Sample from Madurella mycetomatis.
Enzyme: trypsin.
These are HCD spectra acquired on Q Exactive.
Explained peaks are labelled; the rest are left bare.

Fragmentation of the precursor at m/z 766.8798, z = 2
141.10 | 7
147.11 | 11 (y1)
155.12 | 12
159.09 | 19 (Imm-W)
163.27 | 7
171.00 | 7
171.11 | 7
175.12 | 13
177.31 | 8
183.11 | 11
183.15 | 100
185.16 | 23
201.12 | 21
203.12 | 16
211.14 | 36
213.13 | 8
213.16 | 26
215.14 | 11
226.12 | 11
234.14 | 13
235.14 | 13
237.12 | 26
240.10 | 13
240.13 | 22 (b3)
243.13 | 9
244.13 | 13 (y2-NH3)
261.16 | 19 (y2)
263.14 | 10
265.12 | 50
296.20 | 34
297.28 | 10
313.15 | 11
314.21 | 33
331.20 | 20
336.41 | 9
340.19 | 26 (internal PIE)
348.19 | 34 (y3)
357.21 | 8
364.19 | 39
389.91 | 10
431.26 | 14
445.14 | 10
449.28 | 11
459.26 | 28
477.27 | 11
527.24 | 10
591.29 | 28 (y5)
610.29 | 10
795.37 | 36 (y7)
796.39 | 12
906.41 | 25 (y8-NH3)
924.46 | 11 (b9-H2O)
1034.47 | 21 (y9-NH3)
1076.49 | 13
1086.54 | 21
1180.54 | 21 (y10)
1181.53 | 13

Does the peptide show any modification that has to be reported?
None.

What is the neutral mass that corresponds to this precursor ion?
By the relation M = (m/z − 1.00728) × 2, M is 1531.745 Da.

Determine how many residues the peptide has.
Its length is 14 residues.

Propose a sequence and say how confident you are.
#1 AAPIEQQGFGWSNK (confidence 0.99)

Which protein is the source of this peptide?
Catalase-peroxidase (katG, A0A175WC99), residues 299 to 312.

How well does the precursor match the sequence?
By calculation the m/z is 766.8782, which means an error of +2.0 ppm.